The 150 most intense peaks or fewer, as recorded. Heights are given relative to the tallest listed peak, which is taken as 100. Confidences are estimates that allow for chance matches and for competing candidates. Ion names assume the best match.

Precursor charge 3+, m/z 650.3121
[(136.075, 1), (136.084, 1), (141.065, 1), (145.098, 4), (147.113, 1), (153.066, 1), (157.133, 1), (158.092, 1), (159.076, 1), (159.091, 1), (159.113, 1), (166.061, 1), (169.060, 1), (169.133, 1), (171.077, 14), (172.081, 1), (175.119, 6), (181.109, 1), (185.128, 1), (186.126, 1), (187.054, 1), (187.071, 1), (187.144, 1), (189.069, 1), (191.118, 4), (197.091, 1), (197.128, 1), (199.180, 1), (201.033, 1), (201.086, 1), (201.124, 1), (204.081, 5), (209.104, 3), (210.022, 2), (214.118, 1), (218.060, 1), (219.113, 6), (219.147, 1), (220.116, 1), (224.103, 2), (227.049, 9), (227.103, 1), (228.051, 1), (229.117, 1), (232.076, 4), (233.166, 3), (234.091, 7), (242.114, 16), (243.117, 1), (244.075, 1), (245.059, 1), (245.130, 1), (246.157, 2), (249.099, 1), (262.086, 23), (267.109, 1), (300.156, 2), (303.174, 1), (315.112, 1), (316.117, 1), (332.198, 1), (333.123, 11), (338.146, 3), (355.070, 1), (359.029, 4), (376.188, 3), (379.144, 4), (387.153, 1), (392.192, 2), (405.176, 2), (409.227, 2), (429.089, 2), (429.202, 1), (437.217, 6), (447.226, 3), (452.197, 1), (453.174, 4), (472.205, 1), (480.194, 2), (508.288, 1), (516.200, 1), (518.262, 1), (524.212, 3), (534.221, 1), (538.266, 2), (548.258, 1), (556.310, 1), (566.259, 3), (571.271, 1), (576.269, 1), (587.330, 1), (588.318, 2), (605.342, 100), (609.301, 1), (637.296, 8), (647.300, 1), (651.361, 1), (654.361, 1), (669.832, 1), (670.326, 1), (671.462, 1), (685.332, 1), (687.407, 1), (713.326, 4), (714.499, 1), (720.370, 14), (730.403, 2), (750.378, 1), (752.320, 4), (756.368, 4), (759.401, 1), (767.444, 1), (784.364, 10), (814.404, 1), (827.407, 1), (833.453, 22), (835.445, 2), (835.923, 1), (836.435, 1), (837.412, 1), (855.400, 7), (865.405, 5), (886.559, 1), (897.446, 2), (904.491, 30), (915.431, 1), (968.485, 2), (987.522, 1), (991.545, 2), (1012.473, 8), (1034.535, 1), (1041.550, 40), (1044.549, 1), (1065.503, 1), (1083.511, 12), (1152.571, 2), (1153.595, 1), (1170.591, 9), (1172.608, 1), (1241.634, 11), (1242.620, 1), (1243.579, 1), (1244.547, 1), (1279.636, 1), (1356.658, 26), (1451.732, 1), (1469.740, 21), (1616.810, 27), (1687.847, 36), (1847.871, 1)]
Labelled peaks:
m/z 136.075: Imm-Y
m/z 157.133: int(AL-CO)
m/z 158.092: y_1-NH3
m/z 159.076: int(DA-CO)
m/z 169.133: int(PV-CO)
m/z 175.119: y_1
m/z 181.109: int(HA-CO)
m/z 185.128: int(AL)
m/z 187.071: int(DA)
m/z 191.118: int(AF-CO)
m/z 197.128: int(PV)
m/z 201.086: int(AE)
m/z 201.124: int(ID-CO)
m/z 204.081: int(C(+57.02)A-CO)
m/z 209.104: int(HA)
m/z 219.113: int(AF)
m/z 220.116: int(AF) isotope
m/z 229.117: int(ID)
m/z 232.076: int(C(+57.02)A)
m/z 234.091: a_2
m/z 244.075: b_2-H2O
m/z 246.157: y_2
m/z 249.099: int(EH-H2O)
m/z 262.086: b_2
m/z 267.109: int(EH)
m/z 300.156: int(IDA)
m/z 303.174: y_5++
m/z 315.112: b_3-H2O
m/z 316.117: int(DAE)
m/z 332.198: int(AFI)
m/z 333.123: b_3
m/z 338.146: int(AEH)
m/z 376.188: int(FID)
m/z 379.144: int(C(+57.02)AF)
m/z 392.192: y_3-NH3
m/z 429.202: int(IDAE)
m/z 437.217: int(HALD)
m/z 447.226: int(AFID)
m/z 452.197: a_4
m/z 453.174: int(DAEH)
m/z 480.194: b_4
m/z 508.288: y_4
m/z 588.318: y_5-NH3
m/z 605.342: y_5
m/z 669.832: y_12-H2O++
m/z 720.370: y_6
m/z 833.453: y_7
m/z 904.491: y_8
m/z 915.431: y_16-H2O++
m/z 1041.550: y_9
m/z 1170.591: y_10
m/z 1241.634: y_11
m/z 1356.658: y_12
m/z 1451.732: y_13-H2O
m/z 1469.740: y_13
m/z 1616.810: y_14
m/z 1687.847: y_15
m/z 1847.871: y_16
Ranked matches: {"TC(+57.02)AFIDAEHALDPVYAR": "very strong, 99%"}
Modifications: carbamidomethylation on C2
Elemental formula: C86H129N23O27S
Error: -0.2 ppm
Intensity explained: 72%
Bond coverage: 15 of 16
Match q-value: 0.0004
Source protein: Protein RecA (recA, A0AB37VF55)
Protein positions: 90-106
Neutral mass: 1947.914 Da
Order taken from the database: V14-Y15

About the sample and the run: The sample originates from Enterobacter cloacae. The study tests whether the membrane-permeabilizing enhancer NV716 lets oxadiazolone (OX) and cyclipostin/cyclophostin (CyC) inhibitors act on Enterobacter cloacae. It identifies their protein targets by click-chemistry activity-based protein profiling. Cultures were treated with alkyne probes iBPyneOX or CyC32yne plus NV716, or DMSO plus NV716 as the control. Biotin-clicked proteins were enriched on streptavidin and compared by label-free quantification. Experimental condition: strain: ATCC 23355; material: cell lysate; extract: streptavidin enrichment of click-labelled proteins. The proteins were cleaved with trypsin. The experiment used Q Exactive Plus as its mass spectrometer. The peak lists were processed by MaxQuant, which moves fragments of known charge to their 1+ m/z.